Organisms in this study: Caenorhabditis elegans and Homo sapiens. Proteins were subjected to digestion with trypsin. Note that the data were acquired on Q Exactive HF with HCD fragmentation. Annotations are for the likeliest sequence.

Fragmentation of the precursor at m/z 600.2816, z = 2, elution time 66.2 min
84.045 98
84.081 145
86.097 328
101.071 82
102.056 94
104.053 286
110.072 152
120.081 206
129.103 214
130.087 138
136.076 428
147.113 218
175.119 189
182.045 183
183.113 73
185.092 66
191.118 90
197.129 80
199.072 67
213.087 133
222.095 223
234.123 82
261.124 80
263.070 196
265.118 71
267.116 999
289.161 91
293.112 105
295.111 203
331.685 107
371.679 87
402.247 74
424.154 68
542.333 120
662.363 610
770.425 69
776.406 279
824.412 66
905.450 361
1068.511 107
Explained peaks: [(147.11, "y1 +K"), (824.41, "y7"), (263.07, "b2 +DM(+15.99)"), (129.10, "y1-H2O"), (130.09, "y1-NH3"), (199.07, "b2-CH4SO"), (84.05, "imm Q-NH3"), (84.08, "imm K-NH3"), (86.10, "imm L/I"), (101.07, "imm Q"), (104.05, "imm M"), (136.08, "imm Y")]
Candidate peptides:
- DM(+15.99)LYLDASQK (confidence 90%)
Modifications: oxidation on M2
Formula: C51H82N12O19S
Precursor error: -4.5 ppm
Share of listed intensity explained: 31%
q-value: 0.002
Organism: Caenorhabditis elegans